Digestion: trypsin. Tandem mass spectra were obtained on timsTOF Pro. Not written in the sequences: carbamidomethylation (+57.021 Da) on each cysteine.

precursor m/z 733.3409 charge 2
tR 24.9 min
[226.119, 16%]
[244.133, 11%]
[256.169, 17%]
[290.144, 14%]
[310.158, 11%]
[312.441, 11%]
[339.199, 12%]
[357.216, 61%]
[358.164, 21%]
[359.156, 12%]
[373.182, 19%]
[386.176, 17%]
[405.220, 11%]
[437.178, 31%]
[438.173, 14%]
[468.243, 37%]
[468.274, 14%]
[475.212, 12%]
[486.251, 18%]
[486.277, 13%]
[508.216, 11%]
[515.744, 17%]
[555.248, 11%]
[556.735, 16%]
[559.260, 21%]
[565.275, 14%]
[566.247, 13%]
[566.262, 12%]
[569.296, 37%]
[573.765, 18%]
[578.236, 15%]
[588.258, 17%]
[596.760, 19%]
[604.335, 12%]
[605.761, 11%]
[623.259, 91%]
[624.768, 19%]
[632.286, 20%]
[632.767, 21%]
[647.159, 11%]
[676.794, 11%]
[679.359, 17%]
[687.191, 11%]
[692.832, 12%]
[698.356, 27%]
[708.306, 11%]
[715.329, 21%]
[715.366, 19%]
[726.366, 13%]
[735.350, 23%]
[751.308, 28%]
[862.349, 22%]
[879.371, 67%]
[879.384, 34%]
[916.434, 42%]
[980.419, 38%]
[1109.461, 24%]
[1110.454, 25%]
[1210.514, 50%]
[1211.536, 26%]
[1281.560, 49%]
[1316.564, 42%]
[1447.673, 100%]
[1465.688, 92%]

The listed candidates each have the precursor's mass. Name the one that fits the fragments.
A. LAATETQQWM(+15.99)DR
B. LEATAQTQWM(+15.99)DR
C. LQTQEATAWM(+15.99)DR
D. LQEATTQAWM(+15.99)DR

A
Matched fragment ions of the b and y series: 16 for A, 8 for B, 4 for C and 4 for D.

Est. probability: 0.99
Peak identities:
m/z 290.144: y2
m/z 437.178: y3
m/z 623.259: y4
m/z 751.308: y5
m/z 879.384: y6
m/z 980.419: y7
m/z 1109.461: y8
m/z 555.248: y8++
m/z 1210.514: y9
m/z 605.761: y9++
m/z 1281.560: y10
m/z 676.794: y11++
m/z 256.169: b3
m/z 357.216: b4
m/z 486.251: b5
m/z 715.366: b7
m/z 373.182: y3-CH4SO
m/z 559.260: y4-CH4SO
m/z 862.349: y6-NH3
m/z 573.765: y9-CH4SO++
m/z 596.760: y9-H2O++
m/z 632.286: y10-H2O++
m/z 632.767: y10-NH3++
m/z 339.199: b4-H2O
m/z 468.243: b5-H2O
m/z 569.296: b6-H2O
m/z 359.156: internal ETQ
m/z 1110.454: y8 isotope